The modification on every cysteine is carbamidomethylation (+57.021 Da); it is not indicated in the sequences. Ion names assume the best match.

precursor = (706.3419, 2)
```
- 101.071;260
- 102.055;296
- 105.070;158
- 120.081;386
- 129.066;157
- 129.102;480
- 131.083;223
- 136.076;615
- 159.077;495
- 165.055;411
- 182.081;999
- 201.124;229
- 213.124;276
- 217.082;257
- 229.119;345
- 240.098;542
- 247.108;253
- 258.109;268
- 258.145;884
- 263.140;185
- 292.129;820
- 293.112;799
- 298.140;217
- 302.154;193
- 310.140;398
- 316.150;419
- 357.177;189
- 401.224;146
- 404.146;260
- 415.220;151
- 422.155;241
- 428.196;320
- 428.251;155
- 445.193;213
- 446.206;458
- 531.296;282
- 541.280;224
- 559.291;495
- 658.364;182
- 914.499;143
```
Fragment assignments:
mz,ion
182.08,y1 +Y
310.14,y2 +Q
159.08,b2 +SA
258.15,b3 +V
446.21,b5 +MG
559.29,b6 +I
658.36,b7 +V
292.13,y2-H2O
293.11,y2-NH3
422.16,y3-NH3
428.20,b5-H2O
541.28,b6-H2O
131.08,a2
531.30,a6
201.12,int. EV-CO
217.08,int. SE
229.12,int. EV
240.10,int. EQ-H2O
258.11,int. EQ
298.14,int. VSE-H2O
302.15,int. AVM
316.15,int. VSE
357.18,int. VEQ
401.22,int. VMGI
415.22,int. VSEV
445.19,int. SEVE
101.07,immonium Q
102.06,immonium E
136.08,immonium Y
Proposed peptide: SAVMGIVSEVEQY
Conf.: 99%
Molecular formula: C61H98N14O22S; Mass error: -0.6 ppm; Share of listed intensity explained: 80%; Cleavages seen: 7 of 12; From protein: Cytoplasmic dynein 1 heavy chain 1 (DYNC1H1, Q14204); Position in protein: 1038-1050; Organism: Homo sapiens; Residues the ladder does not order: S1-A2, M4-G5, S8-E11

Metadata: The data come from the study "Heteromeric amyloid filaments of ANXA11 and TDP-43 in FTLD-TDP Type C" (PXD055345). Organism: Homo sapiens. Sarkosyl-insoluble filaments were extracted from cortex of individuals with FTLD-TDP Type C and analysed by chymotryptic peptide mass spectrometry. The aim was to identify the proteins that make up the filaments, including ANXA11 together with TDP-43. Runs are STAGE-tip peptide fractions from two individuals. The sample: material: prefrontal cortex, sarkosyl-insoluble filament extract; clinical group: FTLD-TDP type C; extract: sarkosyl-insoluble, chymotrypsin digest; fraction: 3. Peptides were generated by digestion with chymotrypsin. The mass spectrometer used was Q Exactive Plus, with HCD as the fragmentation method.